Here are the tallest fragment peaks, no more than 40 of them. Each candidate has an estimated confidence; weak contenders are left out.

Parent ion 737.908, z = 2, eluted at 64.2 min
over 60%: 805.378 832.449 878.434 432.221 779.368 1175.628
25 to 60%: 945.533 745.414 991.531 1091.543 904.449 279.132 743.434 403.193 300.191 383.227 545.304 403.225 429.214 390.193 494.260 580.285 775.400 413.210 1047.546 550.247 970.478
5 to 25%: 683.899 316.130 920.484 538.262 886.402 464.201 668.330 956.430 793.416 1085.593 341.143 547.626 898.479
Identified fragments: y5 at 432.221, y6 +I at 545.304, y8 +SL at 745.414, y9 +S at 832.449, y10 +I at 945.533, y12 +TE at 1175.628, b3 +SLV at 300.191, b4-H2O at 383.227
What it could be:
#1 SLVTEISSLIGGGNK	90%
Elemental formula: C63H111N17O23
Theoretical neutral mass: 1473.8039 Da
Explained intensity: 29%
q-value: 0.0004
Neutral mass: 1473.801 Da

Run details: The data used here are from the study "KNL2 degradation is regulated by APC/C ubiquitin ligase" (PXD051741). The sample was prepared from Arabidopsis thaliana. Sample details: extract: IgG bead affinity purification, in-gel tryptic digest. Proteolysis was carried out with trypsin. The mass spectrometer used for acquisition was maXis.